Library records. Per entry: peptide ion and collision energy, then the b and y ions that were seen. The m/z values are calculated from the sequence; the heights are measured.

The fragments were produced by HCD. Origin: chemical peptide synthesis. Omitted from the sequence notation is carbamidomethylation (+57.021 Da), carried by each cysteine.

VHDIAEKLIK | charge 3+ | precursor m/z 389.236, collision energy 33
147.113=100 "y1"
237.135=69 "b2"
251.192=5 "y4^2"
260.197=54 "y2"
352.162=80 "b3"
373.281=40 "y3"
453.756=3 "b8^2"
465.246=31 "b4"
501.376=25 "y4"
533.816=23 "y9^2"
536.283=28 "b5"
630.419=18 "y5"
665.325=17 "b6"
701.456=36 "y6"
793.420=6 "b7"
814.540=5 "y7"
929.567=8 "y8"

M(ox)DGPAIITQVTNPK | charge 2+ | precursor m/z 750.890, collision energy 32
147.113=3 "y1"
244.166=31 "y2"
263.070=39 "b2"
320.091=20 "b3"
358.208=16 "y3"
417.144=2 "b4"
459.256=21 "y4"
488.181=19 "b5"
558.325=14 "y5"
591.348=7 "y11^2"
601.265=13 "b6"
686.383=15 "y6"
714.349=4 "b7"
787.431=67 "y7"
815.397=1 "b8"
900.515=100 "y8"
1013.599=38 "y9"
1042.524=1 "b10"
1084.636=13 "y10"
1181.689=32 "y11"
1238.710=12 "y12"
1353.737=4 "y13"

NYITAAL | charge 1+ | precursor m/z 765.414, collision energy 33
132.102=3 "y1"
203.139=20 "y2"
274.176=3 "y3"
278.114=100 "b2"
375.224=5 "y4"
391.198=80 "b3"
492.245=14 "b4"
563.282=5 "b5"
634.320=8 "b6"

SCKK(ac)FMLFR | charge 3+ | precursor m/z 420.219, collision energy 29
175.119=24 "y1"
218.139=2 "y3^2"
248.070=10 "b2"
273.639=2 "b4^2"
322.187=46 "y2"
347.173=8 "b5^2"
376.165=3 "b3"
435.271=100 "y3"
506.294=18 "y7^2"
546.270=16 "b4"
566.312=61 "y4"
586.309=17 "y8^2"
693.339=13 "b5"
713.380=32 "y5"
883.486=19 "y6"

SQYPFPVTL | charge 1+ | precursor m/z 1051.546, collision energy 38
132.102=2 "y1"
216.098=100 "b2"
233.150=46 "y2"
332.218=5 "y3"
379.161=17 "b3"
429.271=43 "y4"
476.214=4 "b4"
576.339=8 "y5"
673.392=2 "y6"

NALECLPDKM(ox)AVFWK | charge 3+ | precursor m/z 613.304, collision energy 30
147.113=21 "y1"
186.087=60 "b2"
299.171=26 "b3"
333.192=35 "y2"
428.214=2 "b4"
463.252=6 "y7^2"
480.261=28 "y3"
520.765=2 "y8^2"
521.255=1 "b9^2"
569.292=52 "y9^2"
579.329=6 "y4"
625.834=19 "y10^2"
650.366=8 "y5"
705.849=45 "y11^2"
770.370=92 "y12^2"
797.401=8 "y6"
826.912=100 "y13^2"
862.431=18 "y14^2"
925.496=8 "y7"
1040.523=4 "y8"
1137.576=45 "y9"
1250.660=5 "y10"
1410.691=1 "y11"

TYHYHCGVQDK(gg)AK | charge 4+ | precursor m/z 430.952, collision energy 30
147.113=47 "y1"
218.150=84 "y2"
265.118=19 "b2"
283.124=3 "b4^2"
351.653=16 "b5^2"
402.177=39 "b3"
421.173=6 "b10^3"
431.669=20 "b6^2"
460.179=100 "b7^2"
460.288=25 "y3"
486.230=9 "y11^3"
509.714=52 "b8^2"
565.241=12 "b4"
573.743=16 "b9^2"
575.315=35 "y4"
631.256=21 "b10^2"
702.299=20 "b5"
703.373=10 "y5"
802.442=15 "y6"
862.330=5 "b6"
919.352=15 "b7"
1018.420=12 "b8"
1261.505=4 "b10"

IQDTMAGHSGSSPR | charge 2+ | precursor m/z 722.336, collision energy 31
175.119=3 "y1"
242.150=42 "b2"
272.172=11 "y2"
357.177=23 "b3"
359.204=4 "y3"
428.207=9 "y9^2"
446.236=4 "y4"
458.225=13 "b4"
493.727=10 "y10^2"
503.257=20 "y5"
544.251=30 "y11^2"
589.265=7 "b5"
590.289=41 "y6"
601.765=37 "y12^2"
665.794=44 "y13^2"
727.348=27 "y7"
784.370=84 "y8"
854.383=11 "b8"
855.407=96 "y9"
941.415=9 "b9"
986.447=43 "y10"
1087.495=28 "y11"
1202.522=100 "y12"
1330.580=3 "y13"

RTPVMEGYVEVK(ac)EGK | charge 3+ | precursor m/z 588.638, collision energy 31
147.113=17 "y1"
204.134=12 "y2"
333.177=20 "y3"
357.684=4 "b6^2"
386.195=13 "b7^2"
415.735=5 "y7^2"
454.277=34 "b4"
503.282=39 "y4"
585.318=42 "b5"
602.351=46 "y5"
714.360=24 "b6"
731.393=76 "y6"
771.382=100 "b7"
830.462=57 "y7"
934.445=65 "b8"
993.525=11 "y8"
1033.514=5 "b9"
1050.547=15 "y9"
1162.556=11 "b10"
1179.589=3 "y10"

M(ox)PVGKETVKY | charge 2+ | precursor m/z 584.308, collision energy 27
182.081=8 "y1"
245.095=18 "b2"
310.176=46 "y2"
344.164=26 "b3"
401.185=3 "b4"
409.245=4 "y3"
429.723=2 "b8^2"
462.263=21 "y8^2"
493.771=100 "b9^2"
510.292=5 "y4"
510.790=15 "y9^2"
529.280=3 "b5"
639.335=10 "y5"
658.323=5 "b6"
759.371=5 "b7"
767.430=4 "y6"
824.451=28 "y7"
858.439=37 "b8"
923.520=12 "y8"
986.534=2 "b9"
1020.572=10 "y9"

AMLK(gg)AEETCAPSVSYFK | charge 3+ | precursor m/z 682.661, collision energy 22
147.113=4 "y1"
203.085=21 "b2"
294.181=2 "y2"
316.169=6 "b3"
414.219=52 "y7^2"
449.737=9 "y8^2"
457.245=3 "y3"
494.742=4 "b8^2"
529.752=7 "y9^2"
544.277=6 "y4"
558.307=10 "b4"
574.757=4 "b9^2"
580.276=3 "y10^2"
610.276=7 "b10^2"
629.344=8 "b5"
643.345=4 "y5"
730.377=6 "y6"
744.837=4 "y13^2"
758.387=3 "b6"
827.430=100 "y7"
865.906=31 "y14^2"
887.429=9 "b7"
898.467=25 "y8"
922.448=52 "y15^2"
988.477=8 "b8"
1058.498=15 "y9"
1148.507=5 "b9"
1159.545=4 "y10"
1219.545=13 "b10"

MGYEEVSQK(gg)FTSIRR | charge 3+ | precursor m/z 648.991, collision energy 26
175.119=2 "y1"
189.069=10 "b2"
352.133=9 "b3"
481.175=5 "b4"
575.328=3 "y8^2"
610.218=3 "b5"
618.844=29 "y9^2"
668.378=26 "y10^2"
709.286=1 "b6"
732.900=49 "y11^2"
797.421=67 "y12^2"
878.952=33 "y13^2"
907.463=100 "y14^2"

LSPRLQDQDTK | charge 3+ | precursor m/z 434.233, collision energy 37
147.113=45 "y1"
201.123=26 "b2"
248.160=100 "y2"
363.187=9 "y3"
454.277=2 "b4"
491.246=9 "y4"
502.262=2 "y8^2"
550.788=36 "y9^2"
594.304=18 "y10^2"
606.273=6 "y5"
734.332=2 "y6"
847.416=6 "y7"

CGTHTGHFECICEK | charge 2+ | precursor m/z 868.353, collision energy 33
147.113=22 "y1"
276.155=25 "y2"
319.107=18 "b3"
436.186=100 "y3"
456.166=32 "b4"
514.206=21 "b9^2"
594.221=65 "b10^2"
614.235=16 "b6"
640.774=14 "y10^2"
709.301=74 "y5"
751.294=36 "b7"
838.343=30 "y6"
985.412=34 "y7"
1027.405=33 "b9"
1122.471=34 "y8"
1179.492=42 "y9"
1187.436=28 "b10"
1280.540=46 "y10"
1300.520=22 "b11"